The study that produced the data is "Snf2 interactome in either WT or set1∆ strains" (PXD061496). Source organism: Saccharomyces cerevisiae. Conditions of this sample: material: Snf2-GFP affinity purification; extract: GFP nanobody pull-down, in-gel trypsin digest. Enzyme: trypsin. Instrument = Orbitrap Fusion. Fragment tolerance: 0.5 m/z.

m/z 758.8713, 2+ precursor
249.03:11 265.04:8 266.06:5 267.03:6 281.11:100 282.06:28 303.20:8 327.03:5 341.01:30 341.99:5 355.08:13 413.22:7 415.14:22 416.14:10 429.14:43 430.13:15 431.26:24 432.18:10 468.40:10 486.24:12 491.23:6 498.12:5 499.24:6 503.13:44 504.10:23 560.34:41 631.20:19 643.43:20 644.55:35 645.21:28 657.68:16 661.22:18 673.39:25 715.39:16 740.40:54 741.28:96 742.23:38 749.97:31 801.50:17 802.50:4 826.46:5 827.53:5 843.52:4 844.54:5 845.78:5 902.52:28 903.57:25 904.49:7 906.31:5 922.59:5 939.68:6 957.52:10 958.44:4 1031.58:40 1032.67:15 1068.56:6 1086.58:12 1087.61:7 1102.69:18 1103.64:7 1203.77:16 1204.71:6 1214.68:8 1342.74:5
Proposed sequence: GQQTAQTQ(deam)LEQQR (0.50); or GQQTAQ(deam)TQLEQQR (0.45)
Protein's organism: Saccharomyces cerevisiae; Observed mass: 1515.728 Da
Annotated peaks, taking the likeliest candidate: {"303.20": "y2", "413.22": "y3-H2O", "415.14": "b4", "431.26": "y3", "468.40": "b5-H2O", "486.24": "b5", "560.34": "y4", "673.39": "y5", "715.39": "b7", "749.97": "precursor-H2O++", "826.46": "b8-H2O", "827.53": "b8-NH3", "844.54": "b8", "957.52": "b9", "958.44": "b9 M+1", "1031.58": "y8", "1032.67": "y8 M+1", "1068.56": "b10-H2O", "1086.58": "b10", "1087.61": "b10 M+1", "1102.69": "y9", "1103.64": "y9 M+1", "1203.77": "y10", "1204.71": "y10 M+1", "1214.68": "b11", "1342.74": "b12"}